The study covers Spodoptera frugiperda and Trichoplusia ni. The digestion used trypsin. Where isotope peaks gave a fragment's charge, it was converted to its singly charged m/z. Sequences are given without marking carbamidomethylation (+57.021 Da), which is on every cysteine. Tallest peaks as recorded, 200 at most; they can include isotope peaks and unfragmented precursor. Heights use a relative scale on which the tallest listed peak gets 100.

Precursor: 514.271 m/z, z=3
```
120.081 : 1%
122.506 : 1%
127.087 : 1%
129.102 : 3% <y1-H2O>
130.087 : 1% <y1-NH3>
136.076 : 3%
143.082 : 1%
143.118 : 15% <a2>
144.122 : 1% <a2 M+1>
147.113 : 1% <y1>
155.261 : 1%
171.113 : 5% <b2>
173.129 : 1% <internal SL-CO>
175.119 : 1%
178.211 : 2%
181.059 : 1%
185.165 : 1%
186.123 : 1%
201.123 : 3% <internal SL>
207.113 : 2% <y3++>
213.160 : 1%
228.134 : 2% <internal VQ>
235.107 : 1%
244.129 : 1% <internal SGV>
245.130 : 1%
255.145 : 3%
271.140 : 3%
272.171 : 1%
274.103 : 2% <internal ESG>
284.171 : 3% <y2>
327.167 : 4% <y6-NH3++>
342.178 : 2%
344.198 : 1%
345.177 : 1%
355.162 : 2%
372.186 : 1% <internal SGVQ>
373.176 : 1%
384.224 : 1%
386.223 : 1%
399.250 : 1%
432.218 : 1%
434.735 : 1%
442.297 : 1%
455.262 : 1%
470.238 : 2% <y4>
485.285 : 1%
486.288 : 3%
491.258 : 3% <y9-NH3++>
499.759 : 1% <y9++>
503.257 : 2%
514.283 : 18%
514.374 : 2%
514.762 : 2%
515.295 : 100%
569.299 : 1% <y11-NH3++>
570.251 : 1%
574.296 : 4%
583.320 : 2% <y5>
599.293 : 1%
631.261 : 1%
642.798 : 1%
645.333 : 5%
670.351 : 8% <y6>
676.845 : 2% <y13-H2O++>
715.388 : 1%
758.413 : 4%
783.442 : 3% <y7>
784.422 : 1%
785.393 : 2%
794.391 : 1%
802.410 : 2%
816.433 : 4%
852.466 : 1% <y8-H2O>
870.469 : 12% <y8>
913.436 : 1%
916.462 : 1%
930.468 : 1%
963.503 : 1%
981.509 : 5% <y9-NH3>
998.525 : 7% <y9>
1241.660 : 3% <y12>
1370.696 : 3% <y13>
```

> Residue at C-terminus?
The residue is lysine (K).

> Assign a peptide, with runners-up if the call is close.
* AVESGVQSLSLGEHK | 99%